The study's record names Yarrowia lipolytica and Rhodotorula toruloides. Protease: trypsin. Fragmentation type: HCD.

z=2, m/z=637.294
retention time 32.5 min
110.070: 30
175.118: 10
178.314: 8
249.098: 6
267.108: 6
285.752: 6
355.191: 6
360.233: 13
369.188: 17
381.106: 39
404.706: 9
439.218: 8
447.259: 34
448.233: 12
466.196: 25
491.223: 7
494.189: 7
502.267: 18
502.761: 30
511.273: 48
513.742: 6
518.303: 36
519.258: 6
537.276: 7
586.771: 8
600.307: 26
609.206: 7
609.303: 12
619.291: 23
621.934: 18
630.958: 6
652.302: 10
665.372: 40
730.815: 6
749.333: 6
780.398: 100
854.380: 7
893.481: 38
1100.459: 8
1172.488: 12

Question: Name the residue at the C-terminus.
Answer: Lysine [K].

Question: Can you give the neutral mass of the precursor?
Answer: (m/z − 1.00728) × 2 = 1272.573 Da.

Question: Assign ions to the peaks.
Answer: 360.233 -> y3 +GRK, 518.303 -> y5 +AS, 665.372 -> y6 +F, 780.398 -> y7 +D, 893.481 -> y8 +I, 511.273 -> y9 2+ +Q, 586.771 -> y10 2+ +C(triox), 381.106 -> b3 +TC(triox)Q, 494.189 -> b4 +I, 502.267 -> y9-H2O 2+, 502.761 -> y9-NH3 2+, 466.196 -> a4

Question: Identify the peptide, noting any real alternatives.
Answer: TC(triox)QIDFASGRK (confidence 90%)